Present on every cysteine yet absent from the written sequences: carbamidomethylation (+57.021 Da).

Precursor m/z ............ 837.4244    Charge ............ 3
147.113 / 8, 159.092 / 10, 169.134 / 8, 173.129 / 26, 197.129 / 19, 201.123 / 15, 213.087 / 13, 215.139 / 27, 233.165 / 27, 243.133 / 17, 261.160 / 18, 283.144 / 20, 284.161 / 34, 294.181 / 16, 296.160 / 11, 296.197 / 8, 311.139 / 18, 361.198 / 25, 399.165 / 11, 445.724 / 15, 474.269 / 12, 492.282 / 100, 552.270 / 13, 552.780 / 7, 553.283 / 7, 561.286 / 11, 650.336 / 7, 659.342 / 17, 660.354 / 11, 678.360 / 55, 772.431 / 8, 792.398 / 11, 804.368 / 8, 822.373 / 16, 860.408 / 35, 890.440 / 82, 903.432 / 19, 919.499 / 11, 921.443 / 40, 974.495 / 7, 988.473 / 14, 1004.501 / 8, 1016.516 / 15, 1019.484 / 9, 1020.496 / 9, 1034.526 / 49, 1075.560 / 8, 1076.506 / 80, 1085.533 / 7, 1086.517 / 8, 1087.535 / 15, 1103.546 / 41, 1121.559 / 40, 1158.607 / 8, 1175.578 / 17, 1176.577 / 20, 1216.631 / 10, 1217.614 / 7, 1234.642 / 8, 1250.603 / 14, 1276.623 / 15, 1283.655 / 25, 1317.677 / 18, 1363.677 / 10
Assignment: ELAAQGHDVISLTVGEPDWPTFK [99%]
Modifications: none | Elemental formula: C114H172N28O36 | Theoretical neutral mass: 2509.2489 Da | Intensity explained: 69% | Backbone bonds with an ion: 14 of 22 | Protein match: Aspartate aminotransferase (B9G79_15305, A0A1Z3NBH5) | Position in protein: 25-47
Assignments: y1 (147.113); y2 (294.181); y4 (492.282); y5 (678.360); y7 (890.440); y7(2+) (445.724); y8 (1019.484); y9 (1076.506); y10 (1175.578); y11 (1276.623); b2 (243.133); b8 (822.373); b9 (921.443); b10 (1034.526); b11 (1121.559); b11(2+) (561.286); b12 (1234.642); y4-H2O (474.269); y5-H2O (660.354); b3-H2O (296.160); b8-H2O (804.368); b9-H2O (903.432); b10-H2O (1016.516); b11-H2O (1103.546); b12-H2O (1216.631); b12-NH3 (1217.614); b13-H2O (1317.677); b13-H2O(2+) (659.342); a2 (215.139); internal IS-CO (173.129); internal IS (201.123); internal PD (213.087); internal PDW (399.165); W immonium (159.092); y8 isotope (1020.496); y10 isotope (1176.577)

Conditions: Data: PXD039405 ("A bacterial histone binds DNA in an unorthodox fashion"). Recorded for this sample: organism: Bdellovibrio bacteriovorus; material: cells; extract: whole cell extract; method: Q Exactive, HCD, 120 min gradient. Proteolytic enzyme: trypsin. Fragmentation: HCD.